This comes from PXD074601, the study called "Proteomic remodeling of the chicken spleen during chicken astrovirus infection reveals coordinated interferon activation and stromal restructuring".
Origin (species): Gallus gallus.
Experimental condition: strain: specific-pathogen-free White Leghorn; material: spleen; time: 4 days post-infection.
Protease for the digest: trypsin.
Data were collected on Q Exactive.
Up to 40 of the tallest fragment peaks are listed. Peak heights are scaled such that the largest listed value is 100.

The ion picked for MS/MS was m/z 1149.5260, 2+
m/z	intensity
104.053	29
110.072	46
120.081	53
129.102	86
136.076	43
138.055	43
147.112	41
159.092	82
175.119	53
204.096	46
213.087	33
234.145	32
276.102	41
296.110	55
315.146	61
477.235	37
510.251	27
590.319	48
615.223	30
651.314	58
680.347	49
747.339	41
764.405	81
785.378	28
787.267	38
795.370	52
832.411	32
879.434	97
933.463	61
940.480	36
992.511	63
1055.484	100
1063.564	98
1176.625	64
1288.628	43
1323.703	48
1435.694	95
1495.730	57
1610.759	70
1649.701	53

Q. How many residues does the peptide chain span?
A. Peptide length = 22 residues.

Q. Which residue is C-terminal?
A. Arginine (R).

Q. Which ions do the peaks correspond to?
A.
175.12,y1+ +R
651.31,y6+
764.41,y7+ +L
879.43,y8+ +D
992.51,y9+ +L
1063.56,y10+ +A
1176.63,y11+ +L
1323.70,y12+ +F
1495.73,y14+ +GD
1610.76,y15+ +D
1055.48,y20++
615.22,internal PDGTED
120.08,imm(F)

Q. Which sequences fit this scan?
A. STPDGTEDGDFLALDLGGTNFR (prob. 99%)

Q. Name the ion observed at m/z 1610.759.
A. The signal at m/z 1610.759 is annotated y15+: the last 15 residues (DGDFLALDLGGTNFR), charge 1+.

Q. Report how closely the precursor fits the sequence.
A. The theoretical value, m/z 1149.5297, yields a relative error of -3.2 ppm.